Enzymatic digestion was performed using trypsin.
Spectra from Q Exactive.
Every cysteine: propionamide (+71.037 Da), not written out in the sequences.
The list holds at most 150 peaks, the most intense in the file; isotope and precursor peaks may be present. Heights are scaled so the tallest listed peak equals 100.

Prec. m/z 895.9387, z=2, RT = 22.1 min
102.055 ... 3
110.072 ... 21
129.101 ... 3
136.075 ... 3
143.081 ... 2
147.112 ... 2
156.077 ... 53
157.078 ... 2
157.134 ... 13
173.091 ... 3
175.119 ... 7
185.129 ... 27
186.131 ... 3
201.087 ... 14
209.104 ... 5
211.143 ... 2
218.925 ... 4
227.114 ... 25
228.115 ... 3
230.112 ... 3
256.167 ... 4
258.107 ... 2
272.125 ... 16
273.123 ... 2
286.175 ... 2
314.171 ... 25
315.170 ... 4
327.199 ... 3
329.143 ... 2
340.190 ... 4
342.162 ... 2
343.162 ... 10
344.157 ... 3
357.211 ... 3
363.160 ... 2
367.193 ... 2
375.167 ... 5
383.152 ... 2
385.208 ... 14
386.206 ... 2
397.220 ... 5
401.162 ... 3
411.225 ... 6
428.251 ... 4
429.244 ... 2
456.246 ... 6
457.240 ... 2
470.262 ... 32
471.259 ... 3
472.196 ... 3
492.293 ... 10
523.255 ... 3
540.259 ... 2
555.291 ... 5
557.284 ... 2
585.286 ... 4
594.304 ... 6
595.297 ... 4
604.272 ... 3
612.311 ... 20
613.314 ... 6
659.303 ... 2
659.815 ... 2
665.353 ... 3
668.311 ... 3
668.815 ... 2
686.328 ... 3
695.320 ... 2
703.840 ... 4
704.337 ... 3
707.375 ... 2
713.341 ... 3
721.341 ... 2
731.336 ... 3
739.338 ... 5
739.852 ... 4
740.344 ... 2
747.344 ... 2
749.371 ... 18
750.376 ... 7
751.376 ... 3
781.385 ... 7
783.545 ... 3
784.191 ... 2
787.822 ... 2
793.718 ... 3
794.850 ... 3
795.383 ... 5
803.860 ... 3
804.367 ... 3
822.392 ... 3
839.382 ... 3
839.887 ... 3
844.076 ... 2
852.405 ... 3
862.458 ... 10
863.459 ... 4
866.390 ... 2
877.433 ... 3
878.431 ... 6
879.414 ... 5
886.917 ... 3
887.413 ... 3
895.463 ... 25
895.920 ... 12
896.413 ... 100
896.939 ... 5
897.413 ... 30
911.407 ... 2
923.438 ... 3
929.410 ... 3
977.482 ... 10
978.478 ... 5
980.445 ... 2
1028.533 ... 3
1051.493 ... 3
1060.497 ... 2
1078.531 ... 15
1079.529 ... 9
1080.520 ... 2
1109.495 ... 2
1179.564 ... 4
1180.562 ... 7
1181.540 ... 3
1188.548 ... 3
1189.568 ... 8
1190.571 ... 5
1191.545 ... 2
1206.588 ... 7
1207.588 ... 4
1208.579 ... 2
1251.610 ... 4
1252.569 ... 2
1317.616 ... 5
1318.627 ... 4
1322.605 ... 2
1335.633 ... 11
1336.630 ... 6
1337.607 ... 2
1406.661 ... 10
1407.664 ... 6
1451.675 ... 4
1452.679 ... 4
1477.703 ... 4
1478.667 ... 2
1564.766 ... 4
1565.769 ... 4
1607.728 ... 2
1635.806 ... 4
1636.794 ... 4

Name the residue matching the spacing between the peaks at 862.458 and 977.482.
With a residue mass of 115.027, aspartate (D) matches the gap of 115.024.

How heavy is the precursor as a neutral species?
1789.863 Da, from (m/z − 1.00728) × 2.

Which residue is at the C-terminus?
Histidine, written H.

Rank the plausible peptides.
LAEAAEQTDLHGGTGIAH, near certain

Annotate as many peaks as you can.
156.077 = y1, 185.129 = b2, 227.114 = y2, 314.171 = b3, 110.072 = H immonium, 612.311 = y7, 749.371 = y8, 272.125 = AEA internal, 1078.531 = y11, 385.208 = b4, 201.087 = AE internal, 157.134 = a2, 1335.633 = y13, 862.458 = y9, 343.162 = AEAA internal, 977.482 = y10, 1406.661 = y14, 1079.529 = y11 isotope, 1189.568 = y12-17, 1206.588 = y12, 750.376 = y8 isotope, 1407.664 = y14 isotope, 1336.630 = y13 isotope, 456.246 = b5, 594.304 = y7-18, 613.314 = y7 isotope, 555.291 = y6, 1190.571 = y12-17 isotope, 209.104 = y2-18, 978.478 = y10 isotope, 397.220 = y4, 1317.616 = y13-18, 585.286 = b6, 1451.675 = b15, 863.459 = y9 isotope, 1179.564 = b11, 1207.588 = y12 isotope, 1477.703 = y15, 1635.806 = b17, 1564.766 = b16, 703.840 = y14^2+, 428.251 = a5, 1452.679 = b15 isotope, 1318.627 = y13-18 isotope, 1565.769 = b16 isotope, 704.337 = y14^2+ isotope, 751.376 = y8 2nd isotope, 102.055 = E immonium, 230.112 = QT internal, 173.091 = AE-28 internal, 186.131 = b2 isotope, 713.341 = b7, 157.078 = y1 isotope, 695.320 = y14-17^2+, 258.107 = EQ internal, 911.407 = b9-18, 286.175 = a3, 143.081 = AA internal